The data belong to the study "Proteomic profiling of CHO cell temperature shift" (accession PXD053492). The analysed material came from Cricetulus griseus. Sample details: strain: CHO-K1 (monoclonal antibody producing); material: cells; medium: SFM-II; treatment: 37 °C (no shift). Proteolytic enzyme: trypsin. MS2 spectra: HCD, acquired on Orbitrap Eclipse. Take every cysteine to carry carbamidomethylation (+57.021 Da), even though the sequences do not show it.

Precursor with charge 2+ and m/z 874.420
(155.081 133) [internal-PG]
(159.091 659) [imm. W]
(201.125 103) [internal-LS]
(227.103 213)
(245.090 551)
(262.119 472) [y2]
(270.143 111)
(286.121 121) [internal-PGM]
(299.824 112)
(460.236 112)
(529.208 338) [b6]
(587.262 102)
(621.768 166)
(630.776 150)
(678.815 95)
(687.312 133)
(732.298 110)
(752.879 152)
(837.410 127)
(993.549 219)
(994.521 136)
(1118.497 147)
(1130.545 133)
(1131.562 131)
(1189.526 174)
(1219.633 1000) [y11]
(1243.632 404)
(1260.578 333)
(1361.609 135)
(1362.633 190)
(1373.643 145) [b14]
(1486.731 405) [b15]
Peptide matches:
#1 GADPGMPEPSVLSLLWG with a sodium ion in place of a proton (+21.982 Da) (unlocalised) 40%
Neutral mass: 1746.825 Da